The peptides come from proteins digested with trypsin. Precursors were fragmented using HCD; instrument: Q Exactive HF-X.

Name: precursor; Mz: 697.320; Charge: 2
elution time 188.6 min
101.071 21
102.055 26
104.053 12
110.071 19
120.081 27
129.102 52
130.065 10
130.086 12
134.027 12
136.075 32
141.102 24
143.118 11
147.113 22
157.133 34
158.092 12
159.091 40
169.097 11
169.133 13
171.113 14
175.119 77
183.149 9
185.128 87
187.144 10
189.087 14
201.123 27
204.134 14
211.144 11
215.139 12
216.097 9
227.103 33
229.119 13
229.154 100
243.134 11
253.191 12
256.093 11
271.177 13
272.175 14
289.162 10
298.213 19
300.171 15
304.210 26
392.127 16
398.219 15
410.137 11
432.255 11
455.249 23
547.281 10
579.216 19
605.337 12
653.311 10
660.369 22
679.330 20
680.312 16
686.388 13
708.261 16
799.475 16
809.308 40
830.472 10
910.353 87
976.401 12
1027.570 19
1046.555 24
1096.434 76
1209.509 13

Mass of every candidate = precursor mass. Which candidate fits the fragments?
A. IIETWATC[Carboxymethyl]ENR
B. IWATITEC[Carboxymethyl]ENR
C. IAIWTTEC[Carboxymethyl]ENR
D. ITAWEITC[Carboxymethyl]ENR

Result: C, IAIWTTEC[Carboxymethyl]ENR.

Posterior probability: 0.90
Explained peaks:
ion	m/z
immonium E	102.06
a2+	157.13
y1-NH3+	158.09
immonium W	159.09
y1+	175.12
b2+	185.13
y2+	289.16
b3+	298.21
y4+	579.22
b6+	686.39
y5+	708.26
y6+	809.31
y7+	910.35
y8+	1096.43
y9+	1209.51